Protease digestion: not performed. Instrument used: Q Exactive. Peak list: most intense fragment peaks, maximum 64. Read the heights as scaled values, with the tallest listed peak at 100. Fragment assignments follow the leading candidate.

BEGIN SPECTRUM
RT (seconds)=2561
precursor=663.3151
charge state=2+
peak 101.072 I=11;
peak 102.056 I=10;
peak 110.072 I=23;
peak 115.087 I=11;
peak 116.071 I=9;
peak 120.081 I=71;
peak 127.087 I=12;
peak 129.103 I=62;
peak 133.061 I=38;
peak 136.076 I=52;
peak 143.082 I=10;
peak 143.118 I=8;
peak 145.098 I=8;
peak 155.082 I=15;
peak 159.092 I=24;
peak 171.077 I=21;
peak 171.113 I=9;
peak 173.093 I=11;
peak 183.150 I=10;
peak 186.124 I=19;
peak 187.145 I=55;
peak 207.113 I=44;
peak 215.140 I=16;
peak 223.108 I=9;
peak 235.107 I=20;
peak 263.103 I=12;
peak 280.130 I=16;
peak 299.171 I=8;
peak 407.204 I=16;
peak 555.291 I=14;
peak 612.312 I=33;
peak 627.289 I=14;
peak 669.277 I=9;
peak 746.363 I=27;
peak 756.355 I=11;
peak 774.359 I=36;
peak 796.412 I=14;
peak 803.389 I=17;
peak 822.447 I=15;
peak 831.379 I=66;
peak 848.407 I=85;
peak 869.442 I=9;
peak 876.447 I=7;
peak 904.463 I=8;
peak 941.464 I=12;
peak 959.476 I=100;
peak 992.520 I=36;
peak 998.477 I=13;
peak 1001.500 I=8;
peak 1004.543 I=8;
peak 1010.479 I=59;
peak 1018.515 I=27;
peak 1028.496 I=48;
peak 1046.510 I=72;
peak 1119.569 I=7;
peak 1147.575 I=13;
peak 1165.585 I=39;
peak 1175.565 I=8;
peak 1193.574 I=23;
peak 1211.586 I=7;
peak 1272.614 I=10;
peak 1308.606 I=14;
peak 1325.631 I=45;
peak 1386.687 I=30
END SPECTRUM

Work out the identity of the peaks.
  133.061 y1
  280.130 y2
  407.204 b3
  627.289 b5
  774.359 b6
  831.379 b7
  959.476 b8
  1046.510 b9
  1193.574 b10
  263.103 y2-NH3
  941.464 b8-H2O
  1028.496 b9-H2O
  1175.565 b10-H2O
  223.108 a2
  746.363 a6
  803.389 a7
  1018.515 a9
  1165.585 a10
  1325.631 parent
  120.081 immonium F
  136.076 immonium Y

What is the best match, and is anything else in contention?
YSRYGFGKSFN 99%

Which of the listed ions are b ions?
b3, b5, b6, b7, b8, b9 and b10.

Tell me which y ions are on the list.
y1 and y2.

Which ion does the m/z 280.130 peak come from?
That's y2 at m/z 280.130, in other words the last 2 residues (FN), charge 1+.

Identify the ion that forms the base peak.
m/z: 959.476 | Ion: b8 | Description: the first 8 residues (YSRYGFGK), charge 1+